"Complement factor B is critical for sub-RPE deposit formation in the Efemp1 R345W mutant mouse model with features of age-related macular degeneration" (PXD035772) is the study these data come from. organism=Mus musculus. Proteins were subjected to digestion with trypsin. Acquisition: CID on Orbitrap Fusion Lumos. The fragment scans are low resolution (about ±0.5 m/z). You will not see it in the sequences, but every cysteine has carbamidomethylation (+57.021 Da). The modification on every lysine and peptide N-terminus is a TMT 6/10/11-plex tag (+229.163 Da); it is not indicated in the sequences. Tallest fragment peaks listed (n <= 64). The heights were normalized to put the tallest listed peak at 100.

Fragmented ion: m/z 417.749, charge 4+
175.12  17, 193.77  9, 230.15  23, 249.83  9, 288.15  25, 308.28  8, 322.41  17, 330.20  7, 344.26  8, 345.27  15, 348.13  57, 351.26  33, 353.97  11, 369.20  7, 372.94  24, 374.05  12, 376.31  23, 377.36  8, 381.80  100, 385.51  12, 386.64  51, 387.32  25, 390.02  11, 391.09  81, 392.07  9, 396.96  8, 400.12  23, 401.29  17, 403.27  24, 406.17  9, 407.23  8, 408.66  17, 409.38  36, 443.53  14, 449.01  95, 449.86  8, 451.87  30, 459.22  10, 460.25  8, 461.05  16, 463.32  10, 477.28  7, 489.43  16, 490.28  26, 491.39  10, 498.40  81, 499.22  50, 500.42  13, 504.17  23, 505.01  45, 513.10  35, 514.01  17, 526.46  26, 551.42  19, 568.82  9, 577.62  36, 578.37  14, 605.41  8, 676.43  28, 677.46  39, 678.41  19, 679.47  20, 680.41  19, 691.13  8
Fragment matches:
175.12	y1+
288.15	y2+
498.40	y4+
449.01	y7++
193.77	b1++
322.41	b3++
443.53	b5++
348.13	b6+++
391.09	b7+++
691.13	b9++
Proposed peptide: RQEELREPLLR
Estimated confidence: 98%
Elemental formula: C69[13C]4H127N22[15N]O21 | Monoisotopic mass: 1666.9681 Da | Cleavages seen: 8 of 10 | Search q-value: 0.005 | Source protein: Trichohyalin (Tchh, A0A0B4J1F9) | Residues: 223-233 | Taxon: Mus musculus